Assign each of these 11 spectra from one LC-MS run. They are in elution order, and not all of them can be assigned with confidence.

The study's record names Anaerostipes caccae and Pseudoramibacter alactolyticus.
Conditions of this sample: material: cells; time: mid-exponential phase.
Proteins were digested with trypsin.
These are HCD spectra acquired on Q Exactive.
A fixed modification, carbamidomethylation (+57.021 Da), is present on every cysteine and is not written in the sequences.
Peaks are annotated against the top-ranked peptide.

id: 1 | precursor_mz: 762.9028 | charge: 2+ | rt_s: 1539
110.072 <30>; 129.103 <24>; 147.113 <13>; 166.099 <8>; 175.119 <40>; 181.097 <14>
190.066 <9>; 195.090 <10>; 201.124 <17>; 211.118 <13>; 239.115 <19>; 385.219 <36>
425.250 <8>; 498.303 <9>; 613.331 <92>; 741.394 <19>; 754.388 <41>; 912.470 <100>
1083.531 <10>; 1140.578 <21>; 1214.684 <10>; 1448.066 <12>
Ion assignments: 175.119 (y1 +R), 912.470 (y9), 1140.578 (y11 +IN[Deamidated]), 385.219 (b3 +RLD), 498.303 (b4 +I), 613.331 (b5 +N[Deamidated]), 741.394 (b7 +GA), 1083.531 (b10 +PMN), 425.250 (y4-NH3), 754.388 (precursor-NH3^2+)
Top candidate: RLDIN[Deamidated]GAPMNPVAR
Est. probability: 0.90
Next best: n/a
Error: +2.1 ppm
Explained intensity: 68%
Backbone bonds with an ion: 6 of 13
Species: Pseudoramibacter alactolyticus

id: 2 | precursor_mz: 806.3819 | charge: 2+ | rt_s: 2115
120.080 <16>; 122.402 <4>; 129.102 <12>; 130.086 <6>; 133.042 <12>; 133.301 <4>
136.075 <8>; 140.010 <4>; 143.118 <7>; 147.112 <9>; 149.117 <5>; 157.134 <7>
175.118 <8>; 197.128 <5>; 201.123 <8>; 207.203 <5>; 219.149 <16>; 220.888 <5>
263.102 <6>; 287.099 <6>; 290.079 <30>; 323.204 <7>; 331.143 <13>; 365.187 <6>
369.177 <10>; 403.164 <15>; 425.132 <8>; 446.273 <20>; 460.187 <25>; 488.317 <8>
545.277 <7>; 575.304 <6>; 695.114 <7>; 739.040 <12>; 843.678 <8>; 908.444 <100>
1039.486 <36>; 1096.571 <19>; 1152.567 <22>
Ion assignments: 175.118 (y1 +R), 446.273 (y4 +GLT), 908.444 (y8), 1039.486 (y9 +M), 1152.567 (y10 +I), 331.143 (b3 +AVC), 460.187 (b4 +E), 143.118 (a2), 290.079 (int. CE), 403.164 (int. CEI), 133.042 (imm C(cam)), 136.075 (imm Y)
Top candidate: AVCEIMPYSN[Deamidated]GLTR
Est. probability: 0.85
Next best: n/a
Error: +3.7 ppm
Explained intensity: 58%
Backbone bonds with an ion: 6 of 13
Species: Pseudoramibacter alactolyticus

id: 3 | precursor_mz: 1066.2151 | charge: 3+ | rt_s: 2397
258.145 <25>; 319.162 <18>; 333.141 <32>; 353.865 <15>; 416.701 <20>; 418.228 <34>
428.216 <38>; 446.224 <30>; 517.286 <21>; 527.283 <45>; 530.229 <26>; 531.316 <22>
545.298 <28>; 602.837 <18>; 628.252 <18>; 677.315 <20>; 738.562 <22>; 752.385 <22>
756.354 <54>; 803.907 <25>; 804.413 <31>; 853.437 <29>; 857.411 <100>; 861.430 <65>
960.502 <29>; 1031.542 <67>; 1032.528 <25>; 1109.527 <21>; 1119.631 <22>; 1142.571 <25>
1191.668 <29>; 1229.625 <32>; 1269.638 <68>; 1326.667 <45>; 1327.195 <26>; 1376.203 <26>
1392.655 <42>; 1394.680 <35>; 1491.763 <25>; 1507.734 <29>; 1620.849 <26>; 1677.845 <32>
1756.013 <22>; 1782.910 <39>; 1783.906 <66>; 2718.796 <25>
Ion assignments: 319.162 (y3 +DGK), 531.316 (y5 +VI), 804.413 (y8 +SGE), 861.430 (y9 +G), 960.502 (y10 +V), 1031.542 (y11 +A), 1783.906 (y18), 1326.667 (y26^2+), 1376.203 (y27^2+ +V), 1032.528 (y31^3+), 333.141 (b4), 446.224 (b5 +I), 545.298 (b6 +V), 428.216 (b5-H2O), 527.283 (b6-H2O), 1620.849 (b16-H2O), 418.228 (a5), 258.145 (int. SGI)
Top candidate: TSSGIVLPDSAQEKPQQ[Deamidated]GEVIAVGSGEVIDGK
Est. probability: 0.25
Next best: TSSGIVLPDSAQEKPQ[Deamidated]QGEVIAVGSGEVIDGK, probability 0.25; TSSGIVLPDSAQEKPQQGEVIAVGSGEVIDGK isolated at M+1, probability 0.20; TSSGIVLPDSAQ[Deamidated]EKPQQGEVIAVGSGEVIDGK, probability 0.05

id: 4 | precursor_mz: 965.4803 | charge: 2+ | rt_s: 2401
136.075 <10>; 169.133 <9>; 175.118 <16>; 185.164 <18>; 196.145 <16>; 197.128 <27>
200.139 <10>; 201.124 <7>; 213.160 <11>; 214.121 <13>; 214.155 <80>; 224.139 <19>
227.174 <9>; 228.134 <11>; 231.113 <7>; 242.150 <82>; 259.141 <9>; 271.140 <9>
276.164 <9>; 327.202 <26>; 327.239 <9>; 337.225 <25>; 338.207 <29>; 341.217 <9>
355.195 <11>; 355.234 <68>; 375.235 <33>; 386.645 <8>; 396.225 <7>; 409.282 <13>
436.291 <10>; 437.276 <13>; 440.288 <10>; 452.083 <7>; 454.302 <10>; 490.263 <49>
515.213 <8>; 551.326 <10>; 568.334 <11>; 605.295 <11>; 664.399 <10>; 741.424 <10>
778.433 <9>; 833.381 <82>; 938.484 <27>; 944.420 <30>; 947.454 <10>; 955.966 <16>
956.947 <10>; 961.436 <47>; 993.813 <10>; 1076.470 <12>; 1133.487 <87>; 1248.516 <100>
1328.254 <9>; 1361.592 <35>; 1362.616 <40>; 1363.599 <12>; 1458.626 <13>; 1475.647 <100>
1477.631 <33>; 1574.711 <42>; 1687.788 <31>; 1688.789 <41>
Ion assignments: 175.118 (y1 +R), 276.164 (y2 +T), 375.235 (y3 +V), 490.263 (y4 +D), 605.295 (y5 +D), 833.381 (y7 +PM), 961.436 (y8 +Q), 1076.470 (y9 +D), 1133.487 (y10 +G), 1248.516 (y11 +D), 1361.592 (y12 +I), 1475.647 (y13 +N), 1574.711 (y14 +V), 1687.788 (y15 +L), 242.150 (b2 +QI), 355.234 (b3 +L), 454.302 (b4 +V), 259.141 (y2-NH3), 944.420 (y8-NH3), 1458.626 (y13-NH3), 224.139 (b2-H2O), 337.225 (b3-H2O), 338.207 (b3-NH3), 436.291 (b4-H2O), 437.276 (b4-NH3), 551.326 (b5-NH3), 664.399 (b6-NH3), 214.155 (a2), 327.239 (a3), 955.966 (precursor-H2O^2+), 185.164 (int. LV-CO), 200.139 (int. NI-CO), 201.124 (int. VT), 213.160 (int. LV), 214.121 (int. VN), 227.174 (int. IL), 228.134 (int. NI), 327.202 (int. LVN), 440.288 (int. ILVN), 1688.789 (y15 isotope)
Top candidate: QILVNIDGDQPMDDVTR isolated at M+1
Est. probability: 0.99
Next best: n/a
Explained intensity: 80%
Backbone bonds with an ion: 14 of 16
Species: Pseudoramibacter alactolyticus

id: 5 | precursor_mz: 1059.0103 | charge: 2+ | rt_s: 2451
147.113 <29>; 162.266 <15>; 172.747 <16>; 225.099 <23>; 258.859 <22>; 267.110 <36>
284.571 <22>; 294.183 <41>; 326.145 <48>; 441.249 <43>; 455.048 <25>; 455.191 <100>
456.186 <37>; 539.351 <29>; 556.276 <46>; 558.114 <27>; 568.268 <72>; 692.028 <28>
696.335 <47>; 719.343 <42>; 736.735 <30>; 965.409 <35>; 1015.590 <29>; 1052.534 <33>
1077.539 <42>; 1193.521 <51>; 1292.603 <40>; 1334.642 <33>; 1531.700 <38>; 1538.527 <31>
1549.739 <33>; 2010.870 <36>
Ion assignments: 147.113 (y1 +K), 294.183 (y2 +F), 441.249 (y3 +F), 556.276 (y4 +D), 719.343 (y5 +Y), 965.409 (y7 +MD), 1193.521 (y9 +EV), 1292.603 (y10 +V), 326.145 (b3 +TSH), 455.191 (b4 +E), 568.268 (b5 +I), 696.335 (b6 +Q), 1052.534 (b9 +KVE), 1531.700 (y12-NH3), 225.099 (int. SH), 267.110 (int. HE)
Top candidate: TSHEIQKVEVMDYDFFK isolated at M+1
Est. probability: 0.99
Next best: n/a
Explained intensity: 61%
Backbone bonds with an ion: 13 of 16
Species: Pseudoramibacter alactolyticus

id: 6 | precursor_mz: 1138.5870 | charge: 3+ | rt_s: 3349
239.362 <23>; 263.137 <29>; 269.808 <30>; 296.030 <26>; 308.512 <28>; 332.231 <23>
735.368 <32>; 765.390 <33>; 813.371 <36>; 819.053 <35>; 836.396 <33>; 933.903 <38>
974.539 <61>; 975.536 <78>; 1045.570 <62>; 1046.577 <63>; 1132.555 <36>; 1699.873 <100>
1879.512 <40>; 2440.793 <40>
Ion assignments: 332.231 (y3 +GKK), 974.539 (y9), 1045.570 (y10 +A), 1699.873 (y17), 975.536 (y9 isotope), 1046.577 (y10 isotope)
Top candidate: LIGTNSDVSGPIEQGIMPGCGALVAPIEMATGKK isolated at M+2
Est. probability: 0.55
Next best: n/a

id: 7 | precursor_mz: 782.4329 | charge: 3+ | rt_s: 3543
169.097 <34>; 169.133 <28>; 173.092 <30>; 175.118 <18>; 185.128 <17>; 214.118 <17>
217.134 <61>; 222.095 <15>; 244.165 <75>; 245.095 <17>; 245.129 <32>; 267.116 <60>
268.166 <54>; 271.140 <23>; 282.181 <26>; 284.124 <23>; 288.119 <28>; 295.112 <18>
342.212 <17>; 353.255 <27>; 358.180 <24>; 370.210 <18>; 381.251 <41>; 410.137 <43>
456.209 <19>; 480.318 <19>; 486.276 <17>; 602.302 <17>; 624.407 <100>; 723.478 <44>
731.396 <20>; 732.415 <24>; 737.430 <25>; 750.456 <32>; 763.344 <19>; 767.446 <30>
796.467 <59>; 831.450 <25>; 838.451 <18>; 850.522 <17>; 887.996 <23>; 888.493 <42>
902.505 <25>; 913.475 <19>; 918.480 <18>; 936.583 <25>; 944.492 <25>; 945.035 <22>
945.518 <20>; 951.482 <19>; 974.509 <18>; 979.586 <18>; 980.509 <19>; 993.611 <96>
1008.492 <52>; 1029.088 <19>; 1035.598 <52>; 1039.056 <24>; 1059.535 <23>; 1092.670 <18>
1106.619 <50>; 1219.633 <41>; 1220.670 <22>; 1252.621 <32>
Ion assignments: 244.165 (y2 +PK), 624.407 (y6), 723.478 (y7 +V), 936.583 (y10 +GGV), 993.611 (y11 +G), 1092.670 (y12 +V), 295.112 (b2 +MY), 410.137 (b3 +D), 1008.492 (b8), 1252.621 (b10 +PF), 944.492 (b8-CH4SO), 267.116 (a2), 214.118 (int. VGG), 268.166 (int. PGL), 271.140 (int. VGGG), 358.180 (int. PM[Oxidation]L), 381.251 (int. PGLI), 486.276 (int. LKPM[Oxidation]), 602.302 (int. PM[Oxidation]LPF)
Top candidate: MYDLKPM[Oxidation]LPFVGGGVVPGLIPK isolated at M+1
Est. probability: 0.85
Next best: MYDLKP[Oxidation]MLPFVGGGVVPGLIPK isolated at M+1, probability 0.05
The site of the modification is ambiguous.
Explained intensity: 40%
Backbone bonds with an ion: 9 of 21
Species: Pseudoramibacter alactolyticus

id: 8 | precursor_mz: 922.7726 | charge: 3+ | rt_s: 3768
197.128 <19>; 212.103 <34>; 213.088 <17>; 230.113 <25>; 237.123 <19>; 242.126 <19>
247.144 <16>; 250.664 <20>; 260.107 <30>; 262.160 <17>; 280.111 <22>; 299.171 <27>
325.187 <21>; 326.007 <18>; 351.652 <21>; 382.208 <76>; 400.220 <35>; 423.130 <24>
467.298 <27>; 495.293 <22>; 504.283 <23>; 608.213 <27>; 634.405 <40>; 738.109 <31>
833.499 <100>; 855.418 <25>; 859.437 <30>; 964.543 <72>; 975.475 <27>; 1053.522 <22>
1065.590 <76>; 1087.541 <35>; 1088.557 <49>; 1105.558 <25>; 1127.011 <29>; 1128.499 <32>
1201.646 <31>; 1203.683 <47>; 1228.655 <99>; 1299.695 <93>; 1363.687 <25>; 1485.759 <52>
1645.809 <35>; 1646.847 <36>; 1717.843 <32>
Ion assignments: 634.405 (y5), 833.499 (y8 +GAA), 964.543 (y9 +M), 1065.590 (y10 +T), 1228.655 (y11 +Y), 1299.695 (y12 +A), 1485.759 (y13 +W), 1645.809 (y14 +C), 1127.011 (y19^2+), 299.171 (b3 +GIQ), 400.220 (b4 +T), 382.208 (b4-H2O), 495.293 (b5-H2O), 212.103 (int. QT-H2O), 230.113 (int. QT), 260.107 (int. MGA)
Top candidate: GIQTICFDNACWAYTMGAALAFKR isolated at M+1
Est. probability: 0.90
Next best: n/a
Explained intensity: 53%
Backbone bonds with an ion: 11 of 23
Species: Pseudoramibacter alactolyticus

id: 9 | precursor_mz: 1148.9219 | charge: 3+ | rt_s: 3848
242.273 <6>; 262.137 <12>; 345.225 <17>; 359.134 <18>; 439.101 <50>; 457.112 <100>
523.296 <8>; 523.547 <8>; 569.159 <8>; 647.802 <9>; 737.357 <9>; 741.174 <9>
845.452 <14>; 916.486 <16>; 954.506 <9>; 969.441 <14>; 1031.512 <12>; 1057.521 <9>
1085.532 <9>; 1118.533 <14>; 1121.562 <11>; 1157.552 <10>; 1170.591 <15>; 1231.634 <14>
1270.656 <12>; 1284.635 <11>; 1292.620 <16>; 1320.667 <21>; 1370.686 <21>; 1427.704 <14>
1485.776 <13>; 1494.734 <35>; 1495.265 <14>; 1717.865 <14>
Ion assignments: 345.225 (y3 +LGR), 845.452 (y9), 916.486 (y10 +A), 1031.512 (y11 +D), 1118.533 (y12 +S), 1231.634 (y13 +L), 1170.591 (y24^2+), 1284.635 (y26^2+ +DL), 1370.686 (y28^2+ +TA), 737.357 (b14-NH3^2+)
Top candidate: AKFDELTADLVDATRGPVNQALSDAGISGADLGR isolated at M+1
Est. probability: 0.85
Next best: n/a
Explained intensity: 25%
Backbone bonds with an ion: 9 of 33
Species: Pseudoramibacter alactolyticus

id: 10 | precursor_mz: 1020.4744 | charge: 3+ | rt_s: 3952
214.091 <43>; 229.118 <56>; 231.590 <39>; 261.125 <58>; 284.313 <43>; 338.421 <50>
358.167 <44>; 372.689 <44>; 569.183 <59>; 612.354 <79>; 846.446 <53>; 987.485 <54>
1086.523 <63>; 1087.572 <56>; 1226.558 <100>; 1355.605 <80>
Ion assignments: 846.446 (y8), 1226.558 (y11 +GYC), 1355.605 (y12 +E), 987.485 (b8)
Top candidate: RLINDPYDVVEEM[Oxidation]LEGYCAAHASYVK isolated at M+1
Est. probability: 0.60
Next best: n/a

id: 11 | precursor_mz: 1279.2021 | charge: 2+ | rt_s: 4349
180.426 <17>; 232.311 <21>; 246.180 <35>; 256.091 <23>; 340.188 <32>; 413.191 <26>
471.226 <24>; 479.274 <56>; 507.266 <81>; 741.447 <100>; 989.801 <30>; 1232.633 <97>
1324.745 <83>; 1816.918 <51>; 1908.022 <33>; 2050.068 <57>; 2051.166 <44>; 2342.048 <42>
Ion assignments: 246.180 (y2 +VK), 741.447 (y7), 1324.745 (y12), 507.266 (b5), 1232.633 (b11), 479.274 (a5), 340.188 (int. PEI), 471.226 (int. PEIM)
Top candidate: VQAAHPEWTIVPEIMIPLIGDVK isolated at M+1
Est. probability: 0.60
Next best: n/a